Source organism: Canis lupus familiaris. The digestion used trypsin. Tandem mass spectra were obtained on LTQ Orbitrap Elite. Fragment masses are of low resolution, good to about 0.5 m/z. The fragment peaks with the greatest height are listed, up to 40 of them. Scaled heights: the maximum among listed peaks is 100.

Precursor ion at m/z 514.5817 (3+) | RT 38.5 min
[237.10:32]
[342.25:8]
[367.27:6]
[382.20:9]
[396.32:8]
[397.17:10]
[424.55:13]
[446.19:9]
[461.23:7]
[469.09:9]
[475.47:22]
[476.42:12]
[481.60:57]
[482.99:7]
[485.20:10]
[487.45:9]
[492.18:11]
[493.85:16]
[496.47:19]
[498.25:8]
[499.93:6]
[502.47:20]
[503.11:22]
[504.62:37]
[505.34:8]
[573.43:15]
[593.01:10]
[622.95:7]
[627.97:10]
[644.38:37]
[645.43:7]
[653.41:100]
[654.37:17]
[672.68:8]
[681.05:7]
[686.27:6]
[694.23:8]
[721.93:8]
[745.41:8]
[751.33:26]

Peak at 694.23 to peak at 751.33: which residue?
They sit 57.10 apart, and that matches glycine (G) (residue mass 57.02).

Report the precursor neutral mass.
Take the m/z, subtract 1.00728, multiply what remains by 3, and you get 1540.723 Da.

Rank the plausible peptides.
{"VHC(cam)VSAHGTFSPSR": "almost certain, 99%"}

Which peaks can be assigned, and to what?
y4 at 446.19 | y6 at 694.23 | y7 at 751.33 | y11++ at 573.43 | y12++ at 653.41 | y13++ at 721.93 | y13+++ at 481.60 | b2 at 237.10 | b3 at 397.17 | b7++ at 396.32 | b8++ at 424.55 | b9++ at 475.47 | y7-H2O++ at 367.27 | y12-H2O++ at 644.38

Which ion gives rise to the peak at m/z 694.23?
Peak at m/z 694.23, assigned y6: the last 6 residues (TFSPSR), charge 1+.

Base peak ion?
m/z 653.41: y12++, the last 12 residues (CVSAHGTFSPSR), charge 2+.